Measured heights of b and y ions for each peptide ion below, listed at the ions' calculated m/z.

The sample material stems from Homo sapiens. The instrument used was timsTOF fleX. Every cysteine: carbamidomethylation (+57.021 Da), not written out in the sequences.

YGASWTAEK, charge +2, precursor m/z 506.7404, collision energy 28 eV
634.320 72 "y_5"
666.288 65 "b_6"
721.352 49 "y_6"
737.325 33 "b_7"
792.389 100 "y_7"

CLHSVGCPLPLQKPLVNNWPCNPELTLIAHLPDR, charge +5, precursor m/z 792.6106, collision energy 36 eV
597.281 66 "b_5"
794.410 84 "b_14(2+)"
873.454 86 "y_15(2+)"
957.508 83 "b_17(2+)"
1014.530 100 "b_18(2+)"
1024.470 38 "b_9"

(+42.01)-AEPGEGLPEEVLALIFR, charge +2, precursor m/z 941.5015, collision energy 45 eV
831.545 66 "y_7"
960.588 21 "y_8"
1089.630 50 "y_9"
1186.683 100 "y_10"
1299.767 38 "y_11"